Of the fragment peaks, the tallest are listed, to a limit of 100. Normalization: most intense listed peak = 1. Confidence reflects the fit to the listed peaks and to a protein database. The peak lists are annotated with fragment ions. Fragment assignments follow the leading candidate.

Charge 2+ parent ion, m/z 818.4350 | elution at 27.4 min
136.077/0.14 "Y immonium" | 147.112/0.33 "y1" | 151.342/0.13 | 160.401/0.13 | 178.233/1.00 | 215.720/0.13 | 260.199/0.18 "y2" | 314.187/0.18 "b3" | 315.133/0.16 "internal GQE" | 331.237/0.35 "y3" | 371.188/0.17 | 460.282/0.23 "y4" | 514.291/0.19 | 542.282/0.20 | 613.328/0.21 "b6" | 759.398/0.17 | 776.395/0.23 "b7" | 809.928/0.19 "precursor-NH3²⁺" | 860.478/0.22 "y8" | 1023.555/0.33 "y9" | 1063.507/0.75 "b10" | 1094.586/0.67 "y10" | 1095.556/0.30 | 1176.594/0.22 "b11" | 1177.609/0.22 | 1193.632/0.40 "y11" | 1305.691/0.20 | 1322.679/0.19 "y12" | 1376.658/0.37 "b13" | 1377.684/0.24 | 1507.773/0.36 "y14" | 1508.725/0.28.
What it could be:
#1 KGQEVAYTEGIEAIK: 99%
Mods: none | Chemical formula: C72H118N18O25 | Source protein: Lipoxygenase (lox, J7JU42) | Measured neutral mass: 1634.855 Da | Order not fixed by the main ion series: G2-Q3, T8-G10

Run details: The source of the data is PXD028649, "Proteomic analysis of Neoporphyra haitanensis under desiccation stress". The material is from Pyropia haitanensis. Experimental condition: material: thalli; treatment: desiccation to 5% relative water content. For digestion, trypsin was used. The mass spectrometer used was Orbitrap Fusion Lumos, with HCD as the fragmentation method.